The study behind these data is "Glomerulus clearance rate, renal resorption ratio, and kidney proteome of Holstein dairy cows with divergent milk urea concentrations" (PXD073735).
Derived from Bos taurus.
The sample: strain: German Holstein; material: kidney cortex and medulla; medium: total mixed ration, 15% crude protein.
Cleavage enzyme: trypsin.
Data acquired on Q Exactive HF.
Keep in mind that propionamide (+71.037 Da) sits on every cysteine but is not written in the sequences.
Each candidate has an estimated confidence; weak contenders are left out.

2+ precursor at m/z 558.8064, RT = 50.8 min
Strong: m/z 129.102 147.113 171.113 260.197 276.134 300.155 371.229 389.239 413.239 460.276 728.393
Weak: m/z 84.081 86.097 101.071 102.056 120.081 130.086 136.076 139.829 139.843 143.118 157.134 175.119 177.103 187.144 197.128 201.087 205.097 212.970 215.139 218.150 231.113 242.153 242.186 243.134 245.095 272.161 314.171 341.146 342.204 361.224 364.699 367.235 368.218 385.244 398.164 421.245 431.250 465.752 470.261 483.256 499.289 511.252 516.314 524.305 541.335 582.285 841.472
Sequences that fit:
1. FGALPDQGIAK: 99%
Modified residues: none | Monoisotopic mass: 1115.5975 Da | Bond coverage: 6 of 10 | Source protein: IGBP1 protein (IGBP1, A7YY24) | Protein positions: 278-288 | Observed mass: 1115.598 Da
Ions assigned: immonium K-NH3 at 84.081 | immonium L/I at 86.097 | immonium Q at 101.071 | immonium F at 120.081 | y1-H2O at 129.102 | y1-NH3 at 130.086 | y1 at 147.113 | a2 at 177.103 | b2 at 205.097 | y2 at 218.150 | b3 at 276.134 | internal-PDQ at 341.146 | y7++ at 364.699 | y4-NH3 at 371.229 | internal-PDQG at 398.164 | y8++ at 421.245 | y5-NH3 at 499.289 | internal-PDQGI at 511.252 | y5 at 516.314 | internal-PDQGIA at 582.285 | y7 at 728.393 | y8 at 841.472